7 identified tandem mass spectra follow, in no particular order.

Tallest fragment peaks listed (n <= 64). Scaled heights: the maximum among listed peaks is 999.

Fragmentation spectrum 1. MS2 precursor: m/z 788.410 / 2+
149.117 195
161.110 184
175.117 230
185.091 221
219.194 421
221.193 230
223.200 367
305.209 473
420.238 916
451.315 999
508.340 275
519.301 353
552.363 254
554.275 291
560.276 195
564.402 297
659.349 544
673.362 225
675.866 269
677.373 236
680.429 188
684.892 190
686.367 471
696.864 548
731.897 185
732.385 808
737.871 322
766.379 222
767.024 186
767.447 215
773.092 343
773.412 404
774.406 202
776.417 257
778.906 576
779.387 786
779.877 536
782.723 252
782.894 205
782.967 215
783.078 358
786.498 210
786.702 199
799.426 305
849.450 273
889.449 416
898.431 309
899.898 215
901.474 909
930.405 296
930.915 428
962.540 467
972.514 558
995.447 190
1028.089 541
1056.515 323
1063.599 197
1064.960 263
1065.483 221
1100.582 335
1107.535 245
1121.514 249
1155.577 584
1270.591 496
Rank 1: [iTRAQ8plex]-DVGTPDEWVPR with an M+1 precursor [0.98]
Marked peaks:
149.117 195 ?
161.110 184 ?
175.117 230 y(1)
185.091 221 ?
219.194 421 ?
221.193 230 ?
223.200 367 ?
305.209 473 tag ion
420.238 916 b(1)
451.315 999 ?
508.340 275 ?
519.301 353 b(2)
552.363 254 ?
554.275 291 ?
560.276 195 ?
564.402 297 ?
659.349 544 ?
673.362 225 ?
675.866 269 ?
677.373 236 b(4)
680.429 188 ?
684.892 190 ?
686.367 471 y(5)
696.864 548 ?
731.897 185 ?
732.385 808 ?
737.871 322 ?
766.379 222 ?
767.024 186 ?
767.447 215 ?
773.092 343 ?
773.412 404 ?
774.406 202 ?
776.417 257 ?
778.906 576 precursor-H2O(2+)
779.387 786 precursor-NH3(2+)
779.877 536 ?
782.723 252 ?
782.894 205 ?
782.967 215 ?
783.078 358 ?
786.498 210 ?
786.702 199 ?
799.426 305 ?
849.450 273 ?
889.449 416 b(6)
898.431 309 y(7)
899.898 215 ?
901.474 909 ?
930.405 296 ?
930.915 428 ?
962.540 467 ?
972.514 558 ?
995.447 190 ?
1028.089 541 ?
1056.515 323 y(9)
1063.599 197 ?
1064.960 263 ?
1065.483 221 ?
1100.582 335 ?
1107.535 245 ?
1121.514 249 ?
1155.577 584 y(10)
1270.591 496 ?

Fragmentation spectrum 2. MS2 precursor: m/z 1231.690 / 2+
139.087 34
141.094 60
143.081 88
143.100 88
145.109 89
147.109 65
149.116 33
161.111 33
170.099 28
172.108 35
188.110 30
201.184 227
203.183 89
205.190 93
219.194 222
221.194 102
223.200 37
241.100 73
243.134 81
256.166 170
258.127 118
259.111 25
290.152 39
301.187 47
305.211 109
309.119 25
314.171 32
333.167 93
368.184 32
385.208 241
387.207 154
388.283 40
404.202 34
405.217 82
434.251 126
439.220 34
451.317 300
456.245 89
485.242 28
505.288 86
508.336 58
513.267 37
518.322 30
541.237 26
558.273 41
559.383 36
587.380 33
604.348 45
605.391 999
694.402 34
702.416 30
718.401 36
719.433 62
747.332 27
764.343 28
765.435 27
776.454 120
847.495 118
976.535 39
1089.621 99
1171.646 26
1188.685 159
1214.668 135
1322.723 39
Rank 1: [iTRAQ8plex]-EAVNK[iTRAQ8plex]GDFGAVANEK[iTRAQ8plex] with an M+1 precursor [0.85]
Marked peaks:
139.087 34 ?
141.094 60 ?
143.081 88 ?
143.100 88 ?
145.109 89 ?
147.109 65 ?
149.116 33 ?
161.111 33 ?
170.099 28 ?
172.108 35 ?
188.110 30 ?
201.184 227 ?
203.183 89 ?
205.190 93 ?
219.194 222 ?
221.194 102 ?
223.200 37 ?
241.100 73 ?
243.134 81 ?
256.166 170 ?
258.127 118 ?
259.111 25 ?
290.152 39 ?
301.187 47 ?
305.211 109 tag ion
309.119 25 ?
314.171 32 ?
333.167 93 ?
368.184 32 ?
385.208 241 ?
387.207 154 ?
388.283 40 ?
404.202 34 ?
405.217 82 ?
434.251 126 b(1)
439.220 34 ?
451.317 300 y(1)
456.245 89 ?
485.242 28 ?
505.288 86 b(2)
508.336 58 ?
513.267 37 ?
518.322 30 ?
541.237 26 ?
558.273 41 ?
559.383 36 ?
587.380 33 ?
604.348 45 b(3)
605.391 999 ?
694.402 34 y(3)
702.416 30 ?
718.401 36 b(4)
719.433 62 ?
747.332 27 ?
764.343 28 ?
765.435 27 y(4)
776.454 120 ?
847.495 118 ?
976.535 39 ?
1089.621 99 ?
1171.646 26 ?
1188.685 159 ?
1214.668 135 ?
1322.723 39 b(7)

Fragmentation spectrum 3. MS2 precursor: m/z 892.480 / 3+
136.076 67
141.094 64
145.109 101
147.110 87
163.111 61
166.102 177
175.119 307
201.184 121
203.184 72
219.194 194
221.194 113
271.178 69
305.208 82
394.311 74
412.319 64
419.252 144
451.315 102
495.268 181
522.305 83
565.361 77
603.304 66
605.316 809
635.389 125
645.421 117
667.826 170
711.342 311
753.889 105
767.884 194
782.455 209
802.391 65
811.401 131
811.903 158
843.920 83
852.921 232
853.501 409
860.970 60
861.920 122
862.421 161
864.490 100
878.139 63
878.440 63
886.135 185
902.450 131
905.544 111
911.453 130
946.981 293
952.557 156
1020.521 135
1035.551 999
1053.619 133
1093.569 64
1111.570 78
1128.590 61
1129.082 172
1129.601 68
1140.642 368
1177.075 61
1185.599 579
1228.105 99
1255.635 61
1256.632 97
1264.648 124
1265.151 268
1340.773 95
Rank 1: [iTRAQ8plex]-NADLRDSEESISTVAFLSFLR with an M+1 precursor [0.99]
Marked peaks:
136.076 67 ?
141.094 64 ?
145.109 101 ?
147.110 87 ?
163.111 61 ?
166.102 177 ?
175.119 307 y(1)
201.184 121 ?
203.184 72 ?
219.194 194 ?
221.194 113 ?
271.178 69 y(2)-NH3
305.208 82 ?
394.311 74 ?
412.319 64 ?
419.252 144 b(1)
451.315 102 ?
495.268 181 b(6)(2+)
522.305 83 y(4)
565.361 77 ?
603.304 66 b(8)(2+)
605.316 809 b(3)
635.389 125 y(5)
645.421 117 ?
667.826 170 b(9)(2+)
711.342 311 b(10)(2+)
753.889 105 ?
767.884 194 b(11)(2+)
782.455 209 y(6)
802.391 65 b(12)-H2O(2+)
811.401 131 b(12)(2+)
811.903 158 b(12)(2+) iso1
843.920 83 ?
852.921 232 b(13)-H2O(2+)
853.501 409 y(7)
860.970 60 ?
861.920 122 b(13)(2+)
862.421 161 b(13)(2+) iso1
864.490 100 ?
878.139 63 ?
878.440 63 ?
886.135 185 precursor-H2O(3+)
902.450 131 b(14)-H2O(2+)
905.544 111 ?
911.453 130 b(14)(2+)
946.981 293 b(15)(2+)
952.557 156 y(8)
1020.521 135 b(16)(2+)
1035.551 999 y(18)(2+)
1053.619 133 y(9)
1093.569 64 ?
1111.570 78 b(18)-H2O(2+)
1128.590 61 y(20)(2+)
1129.082 172 y(20)(2+) iso1
1129.601 68 ?
1140.642 368 y(10)
1177.075 61 ?
1185.599 579 b(19)-NH3(2+)
1228.105 99 ?
1255.635 61 ?
1256.632 97 ?
1264.648 124 ?
1265.151 268 ?
1340.773 95 y(12)

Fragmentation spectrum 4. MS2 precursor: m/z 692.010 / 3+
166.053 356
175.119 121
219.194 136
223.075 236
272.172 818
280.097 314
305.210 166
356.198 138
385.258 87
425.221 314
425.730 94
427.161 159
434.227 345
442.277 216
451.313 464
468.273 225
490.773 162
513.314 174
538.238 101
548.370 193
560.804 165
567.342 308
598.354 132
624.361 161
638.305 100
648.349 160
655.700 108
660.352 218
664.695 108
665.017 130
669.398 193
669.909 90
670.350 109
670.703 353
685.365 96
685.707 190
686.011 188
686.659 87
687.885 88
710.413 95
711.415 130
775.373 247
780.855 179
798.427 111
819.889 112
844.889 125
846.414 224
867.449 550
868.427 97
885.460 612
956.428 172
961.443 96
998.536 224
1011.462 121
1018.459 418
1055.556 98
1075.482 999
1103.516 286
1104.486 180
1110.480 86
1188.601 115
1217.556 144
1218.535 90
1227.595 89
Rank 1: [iTRAQ8plex]-YVGSSSLGGDADM[Oxidation]AGLPR with an M+1 precursor [0.99]
Marked peaks:
166.053 356 ?
175.119 121 y(1)
219.194 136 ?
223.075 236 ?
272.172 818 y(2)
280.097 314 ?
305.210 166 tag ion
356.198 138 ?
385.258 87 y(3)
425.221 314 ?
425.730 94 ?
427.161 159 ?
434.227 345 ?
442.277 216 y(4)
451.313 464 ?
468.273 225 b(1)
490.773 162 ?
513.314 174 y(5)
538.238 101 y(11)(2+)
548.370 193 ?
560.804 165 ?
567.342 308 b(2)
598.354 132 ?
624.361 161 b(3)
638.305 100 y(13)(2+)
648.349 160 ?
655.700 108 ?
660.352 218 y(6)
664.695 108 ?
665.017 130 ?
669.398 193 ?
669.909 90 ?
670.350 109 ?
670.703 353 ?
685.365 96 ?
685.707 190 ?
686.011 188 precursor-NH3(3+)
686.659 87 ?
687.885 88 ?
710.413 95 ?
711.415 130 ?
775.373 247 y(7)
780.855 179 ?
798.427 111 b(5)
819.889 112 ?
844.889 125 ?
846.414 224 y(8)
867.449 550 b(6)-H2O
868.427 97 ?
885.460 612 b(6)
956.428 172 ?
961.443 96 y(9)
998.536 224 b(7)
1011.462 121 ?
1018.459 418 y(10)
1055.556 98 b(8)
1075.482 999 y(11)
1103.516 286 ?
1104.486 180 ?
1110.480 86 ?
1188.601 115 ?
1217.556 144 ?
1218.535 90 ?
1227.595 89 b(10)

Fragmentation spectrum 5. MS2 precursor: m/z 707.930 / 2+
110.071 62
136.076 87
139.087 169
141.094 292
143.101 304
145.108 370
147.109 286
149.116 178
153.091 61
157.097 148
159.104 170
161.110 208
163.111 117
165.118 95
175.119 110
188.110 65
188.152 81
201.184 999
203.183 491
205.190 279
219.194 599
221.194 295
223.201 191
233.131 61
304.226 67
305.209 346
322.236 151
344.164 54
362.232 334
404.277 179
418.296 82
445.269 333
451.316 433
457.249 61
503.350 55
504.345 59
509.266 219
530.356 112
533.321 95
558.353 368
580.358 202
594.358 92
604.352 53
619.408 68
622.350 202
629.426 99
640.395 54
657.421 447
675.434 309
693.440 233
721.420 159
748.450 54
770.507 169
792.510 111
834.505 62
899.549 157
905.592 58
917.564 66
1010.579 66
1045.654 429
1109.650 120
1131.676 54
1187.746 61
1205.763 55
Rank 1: [iTRAQ8plex]-GM[Oxidation]LVLEK[iTRAQ8plex] with an M+1 precursor [0.99]
Marked peaks:
110.071 62 ?
136.076 87 ?
139.087 169 ?
141.094 292 ?
143.101 304 ?
145.108 370 ?
147.109 286 ?
149.116 178 ?
153.091 61 ?
157.097 148 ?
159.104 170 ?
161.110 208 ?
163.111 117 ?
165.118 95 ?
175.119 110 ?
188.110 65 ?
188.152 81 ?
201.184 999 ?
203.183 491 ?
205.190 279 ?
219.194 599 ?
221.194 295 ?
223.201 191 ?
233.131 61 ?
304.226 67 ?
305.209 346 tag ion
322.236 151 ?
344.164 54 ?
362.232 334 b(1)
404.277 179 ?
418.296 82 ?
445.269 333 b(2)-CH4SO
451.316 433 y(1)
457.249 61 ?
503.350 55 ?
504.345 59 ?
509.266 219 b(2)
530.356 112 ?
533.321 95 ?
558.353 368 b(3)-CH4SO
580.358 202 y(2)
594.358 92 a(3)
604.352 53 ?
619.408 68 ?
622.350 202 b(3)
629.426 99 ?
640.395 54 ?
657.421 447 b(4)-CH4SO
675.434 309 y(3)-H2O
693.440 233 y(3)
721.420 159 b(4)
748.450 54 ?
770.507 169 b(5)-CH4SO
792.510 111 y(4)
834.505 62 b(5)
899.549 157 b(6)-CH4SO
905.592 58 y(5)
917.564 66 ?
1010.579 66 ?
1045.654 429 ?
1109.650 120 ?
1131.676 54 ?
1187.746 61 ?
1205.763 55 ?

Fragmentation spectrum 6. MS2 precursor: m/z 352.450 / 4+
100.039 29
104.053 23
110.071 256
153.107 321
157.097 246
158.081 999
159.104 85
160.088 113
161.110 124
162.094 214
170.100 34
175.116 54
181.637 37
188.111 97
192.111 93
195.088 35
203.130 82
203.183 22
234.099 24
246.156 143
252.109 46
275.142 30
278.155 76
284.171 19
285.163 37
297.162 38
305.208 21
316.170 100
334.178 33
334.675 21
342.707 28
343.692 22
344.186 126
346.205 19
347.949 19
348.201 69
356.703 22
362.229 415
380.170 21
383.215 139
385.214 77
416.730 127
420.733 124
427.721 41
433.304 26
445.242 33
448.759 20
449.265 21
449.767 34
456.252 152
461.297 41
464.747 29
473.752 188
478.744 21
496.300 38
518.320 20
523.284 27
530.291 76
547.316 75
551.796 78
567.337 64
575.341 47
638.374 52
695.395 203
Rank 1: [iTRAQ8plex]-GVGGHGAALHAR [0.99]
Marked peaks:
100.039 29 ?
104.053 23 ?
110.071 256 imm. H
153.107 321 ?
157.097 246 internal VG
158.081 999 ?
159.104 85 ?
160.088 113 ?
161.110 124 ?
162.094 214 ?
170.100 34 ?
175.116 54 y(1)
181.637 37 ?
188.111 97 ?
192.111 93 y(3)(2+)
195.088 35 internal GH
203.130 82 ?
203.183 22 ?
234.099 24 ?
246.156 143 y(2)
252.109 46 internal GGH
275.142 30 ?
278.155 76 y(8)(3+)
284.171 19 y(5)(2+)
285.163 37 ?
297.162 38 y(9)(3+)
305.208 21 ?
316.170 100 y(10)(3+)
334.178 33 ?
334.675 21 ?
342.707 28 ?
343.692 22 ?
344.186 126 ?
346.205 19 ?
347.949 19 precursor-H2O(4+)
348.201 69 y(7)(2+)
356.703 22 b(5)(2+)
362.229 415 b(1)
380.170 21 ?
383.215 139 y(3)
385.214 77 b(6)(2+)
416.730 127 y(8)(2+)
420.733 124 b(7)(2+)
427.721 41 ?
433.304 26 a(2)
445.242 33 y(9)(2+)
448.759 20 ?
449.265 21 ?
449.767 34 ?
456.252 152 b(8)(2+)
461.297 41 b(2)
464.747 29 ?
473.752 188 y(10)(2+)
478.744 21 ?
496.300 38 y(4)
518.320 20 b(3)
523.284 27 y(11)(2+)
530.291 76 ?
547.316 75 ?
551.796 78 ?
567.337 64 y(5)
575.341 47 b(4)
638.374 52 y(6)
695.395 203 y(7)

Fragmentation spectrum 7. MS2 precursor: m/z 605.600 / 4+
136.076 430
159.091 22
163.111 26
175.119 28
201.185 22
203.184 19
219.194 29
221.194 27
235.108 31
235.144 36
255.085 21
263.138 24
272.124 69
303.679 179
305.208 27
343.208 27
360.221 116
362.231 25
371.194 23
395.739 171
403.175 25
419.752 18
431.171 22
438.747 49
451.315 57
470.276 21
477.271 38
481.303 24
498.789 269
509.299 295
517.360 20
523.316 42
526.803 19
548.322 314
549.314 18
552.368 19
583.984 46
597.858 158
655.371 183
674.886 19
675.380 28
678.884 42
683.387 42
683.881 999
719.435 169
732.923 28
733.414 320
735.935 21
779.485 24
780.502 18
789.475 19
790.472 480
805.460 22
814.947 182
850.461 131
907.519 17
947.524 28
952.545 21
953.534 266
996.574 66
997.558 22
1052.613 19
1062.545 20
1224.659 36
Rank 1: [iTRAQ8plex]-GFPLAYVGDVVGTGSSRK[iTRAQ8plex] with an M+1 precursor [0.99]
Marked peaks:
136.076 430 imm. Y
159.091 22 ?
163.111 26 ?
175.119 28 ?
201.185 22 ?
203.184 19 ?
219.194 29 ?
221.194 27 ?
235.108 31 internal AY
235.144 36 internal YV-CO
255.085 21 ?
263.138 24 internal YV
272.124 69 internal VGD
303.679 179 ?
305.208 27 ?
343.208 27 ?
360.221 116 ?
362.231 25 b(1)
371.194 23 ?
395.739 171 ?
403.175 25 ?
419.752 18 y(5)(2+)
431.171 22 ?
438.747 49 ?
451.315 57 y(1)
470.276 21 y(6)(2+)
477.271 38 ?
481.303 24 a(2)
498.789 269 y(7)(2+)
509.299 295 b(2)
517.360 20 ?
523.316 42 ?
526.803 19 ?
548.322 314 y(8)(2+)
549.314 18 ?
552.368 19 ?
583.984 46 ?
597.858 158 y(9)(2+)
655.371 183 y(10)(2+)
674.886 19 y(11)-H2O(2+)
675.380 28 ?
678.884 42 ?
683.387 42 ?
683.881 999 y(11)(2+)
719.435 169 b(4)
732.923 28 ?
733.414 320 y(12)(2+)
735.935 21 ?
779.485 24 ?
780.502 18 ?
789.475 19 ?
790.472 480 b(5)
805.460 22 ?
814.947 182 y(13)(2+)
850.461 131 y(14)(2+)
907.519 17 ?
947.524 28 ?
952.545 21 ?
953.534 266 b(6)
996.574 66 y(7)
997.558 22 ?
1052.613 19 b(7)
1062.545 20 ?
1224.659 36 b(9)

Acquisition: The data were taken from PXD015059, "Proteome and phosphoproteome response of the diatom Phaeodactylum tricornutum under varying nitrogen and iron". Origin (species): Phaeodactylum tricornutum. Trypsin digestion, iTRAQ 8-plex labelling, fractionation, IMAC phosphopeptide enrichment for phospho runs, LC-MS/MS on LTQ Orbitrap Velos or Velos Pro. The proteins had been digested by trypsin. The spectra were recorded on LTQ Orbitrap Velos.